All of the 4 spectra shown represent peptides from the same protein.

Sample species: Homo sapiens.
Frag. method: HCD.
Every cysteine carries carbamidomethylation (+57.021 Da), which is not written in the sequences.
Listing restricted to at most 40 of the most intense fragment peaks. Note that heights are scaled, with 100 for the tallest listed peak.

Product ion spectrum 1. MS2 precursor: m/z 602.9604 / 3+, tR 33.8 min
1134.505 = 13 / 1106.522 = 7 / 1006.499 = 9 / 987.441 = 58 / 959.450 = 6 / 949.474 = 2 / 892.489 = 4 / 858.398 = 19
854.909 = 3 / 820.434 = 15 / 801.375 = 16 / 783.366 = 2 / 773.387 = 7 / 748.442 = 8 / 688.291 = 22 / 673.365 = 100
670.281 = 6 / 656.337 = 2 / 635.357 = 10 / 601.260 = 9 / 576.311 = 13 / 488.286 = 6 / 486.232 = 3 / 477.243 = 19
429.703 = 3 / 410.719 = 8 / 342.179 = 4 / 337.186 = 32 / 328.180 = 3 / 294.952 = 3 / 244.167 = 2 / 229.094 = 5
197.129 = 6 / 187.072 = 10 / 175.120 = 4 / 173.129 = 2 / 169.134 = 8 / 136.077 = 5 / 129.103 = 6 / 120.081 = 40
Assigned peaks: [(175.12, "y1 +R"), (477.24, "y4 +TNS"), (576.31, "y5 +V"), (673.37, "y6 +P"), (337.19, "y6++"), (820.43, "y7 +F"), (410.72, "y7++"), (949.47, "y8 +E"), (1006.50, "y9 +G"), (486.23, "b4"), (601.26, "b5 +D"), (688.29, "b6 +S"), (801.38, "b7 +L"), (858.40, "b8 +G"), (429.70, "b8++"), (987.44, "b9 +E"), (1134.51, "b10 +F"), (656.34, "y6-NH3"), (328.18, "y6-H2O++"), (670.28, "b6-H2O"), (783.37, "b7-H2O"), (773.39, "a7"), (959.45, "a9"), (1106.52, "a10"), (169.13, "int(PV-CO)"), (187.07, "int(GE)"), (197.13, "int(PV)"), (120.08, "imm(F)")]
Match: RVDDDSLGEFPVTNSR (confidence 99%)

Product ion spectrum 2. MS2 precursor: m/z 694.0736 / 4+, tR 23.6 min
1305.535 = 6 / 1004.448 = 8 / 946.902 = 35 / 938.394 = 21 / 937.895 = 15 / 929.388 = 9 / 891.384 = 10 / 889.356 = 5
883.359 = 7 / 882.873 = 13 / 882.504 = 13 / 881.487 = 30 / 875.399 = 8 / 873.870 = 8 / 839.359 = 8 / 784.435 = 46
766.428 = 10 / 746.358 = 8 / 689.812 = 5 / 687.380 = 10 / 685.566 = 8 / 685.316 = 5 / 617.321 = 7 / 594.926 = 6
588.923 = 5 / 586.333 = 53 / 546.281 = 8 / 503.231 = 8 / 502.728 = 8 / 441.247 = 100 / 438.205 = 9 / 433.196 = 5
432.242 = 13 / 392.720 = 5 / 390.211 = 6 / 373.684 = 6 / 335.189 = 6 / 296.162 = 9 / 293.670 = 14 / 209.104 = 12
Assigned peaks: [(390.21, "y3 +SQR"), (586.33, "y5 +PV"), (293.67, "y5++"), (687.38, "y6 +T"), (784.44, "y7 +P"), (392.72, "y7++"), (881.49, "y8 +P"), (441.25, "y8++"), (209.10, "b2 +AH"), (433.20, "b4 +SH"), (546.28, "b5 +L"), (617.32, "b6 +A"), (746.36, "b7 +E"), (373.68, "b7++"), (875.40, "b8 +E"), (438.21, "b8++"), (1004.45, "b9 +E"), (502.73, "b9++"), (1305.54, "b12 +GED"), (839.36, "b15++ +KED"), (882.87, "b16++ +S"), (588.92, "b16+++"), (946.90, "b17++ +Q"), (335.19, "y6-H2O++"), (766.43, "y7-H2O"), (432.24, "y8-H2O++"), (873.87, "b16-H2O++"), (937.90, "b17-H2O++"), (938.39, "b17-NH3++"), (689.81, "precursor-NH3++++"), (296.16, "int(PPT)"), (503.23, "b9++ iso1")]
Match: AHSHLAEEEGEDKEDSQPPTPVSQR (confidence 99%)

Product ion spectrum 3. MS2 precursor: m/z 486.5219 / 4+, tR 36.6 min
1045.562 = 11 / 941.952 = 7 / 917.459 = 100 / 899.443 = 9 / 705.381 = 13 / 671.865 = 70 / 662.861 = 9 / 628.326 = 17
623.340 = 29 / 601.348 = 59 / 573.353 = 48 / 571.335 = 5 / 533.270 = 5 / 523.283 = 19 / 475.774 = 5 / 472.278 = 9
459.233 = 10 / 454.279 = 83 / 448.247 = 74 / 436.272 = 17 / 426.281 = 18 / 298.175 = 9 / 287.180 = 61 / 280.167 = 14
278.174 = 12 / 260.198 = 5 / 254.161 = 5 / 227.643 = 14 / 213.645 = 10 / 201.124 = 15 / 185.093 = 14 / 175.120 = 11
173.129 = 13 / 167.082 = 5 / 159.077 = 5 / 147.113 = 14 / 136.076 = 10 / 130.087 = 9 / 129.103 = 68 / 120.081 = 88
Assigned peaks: [(147.11, "y1 +K"), (260.20, "y2 +L"), (705.38, "y6"), (917.46, "y8 +PD"), (459.23, "y8++"), (1045.56, "y9 +K"), (523.28, "y9++"), (623.34, "y11++ +SI"), (671.87, "y12++ +P"), (448.25, "y12+++"), (254.16, "b2 +PR"), (454.28, "b4 +LS"), (227.64, "b4++"), (601.35, "b5 +F"), (129.10, "y1-H2O"), (130.09, "y1-NH3"), (472.28, "y4-NH3"), (899.44, "y8-H2O"), (662.86, "y12-H2O++"), (175.12, "b3-H2O++"), (436.27, "b4-H2O"), (426.28, "a4"), (573.35, "a5"), (167.08, "int(PS-H2O)"), (173.13, "int(LS-CO)"), (185.09, "int(PS)"), (201.12, "int(LS)"), (280.17, "int(PSI-H2O)"), (298.18, "int(PSI)"), (120.08, "imm(F)")]
Match: PRLSFPSIKPDTDQTLK (confidence 99%)

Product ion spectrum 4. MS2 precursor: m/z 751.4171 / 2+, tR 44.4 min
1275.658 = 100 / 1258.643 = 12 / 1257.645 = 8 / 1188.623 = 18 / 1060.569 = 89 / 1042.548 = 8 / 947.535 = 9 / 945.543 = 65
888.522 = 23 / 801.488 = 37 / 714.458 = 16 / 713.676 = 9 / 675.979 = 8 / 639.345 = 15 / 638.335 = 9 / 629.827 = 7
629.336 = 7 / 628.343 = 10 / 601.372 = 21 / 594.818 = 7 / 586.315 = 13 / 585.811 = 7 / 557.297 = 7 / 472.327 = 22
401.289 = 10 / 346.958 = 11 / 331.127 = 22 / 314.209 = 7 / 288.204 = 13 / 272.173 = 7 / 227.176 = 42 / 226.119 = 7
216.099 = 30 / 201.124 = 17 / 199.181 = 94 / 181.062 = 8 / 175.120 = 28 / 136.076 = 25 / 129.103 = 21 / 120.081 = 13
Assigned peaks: [(175.12, "y1 +R"), (288.20, "y2 +L"), (401.29, "y3 +L"), (472.33, "y4 +A"), (601.37, "y5 +E"), (714.46, "y6 +L"), (801.49, "y7 +S"), (888.52, "y8 +S"), (945.54, "y9 +G"), (1060.57, "y10 +D"), (1188.62, "y11 +Q"), (594.82, "y11++"), (1275.66, "y12 +S"), (638.34, "y12++"), (227.18, "b2 +LI"), (314.21, "b3 +S"), (557.30, "b5 +QD"), (1042.55, "y10-H2O"), (585.81, "y11-H2O++"), (1257.65, "y12-H2O"), (1258.64, "y12-NH3"), (629.34, "y12-H2O++"), (629.83, "y12-NH3++"), (199.18, "a2"), (201.12, "int(IS)"), (216.10, "int(SQ)"), (331.13, "int(SQD)")]
Match: LISQDGSSLEALLR (confidence 99%)

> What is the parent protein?
Zinc finger protein ubi-d4 (DPF2, Q92785).

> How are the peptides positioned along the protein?
PRLSFPSIKPDTDQTLK (91-107), LISQDGSSLEALLR (111-124), RVDDDSLGEFPVTNSR (137-152), AHSHLAEEEGEDKEDSQPPTPVSQR (229-253).

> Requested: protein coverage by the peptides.
Covered: 72 of 391 residues = 18%.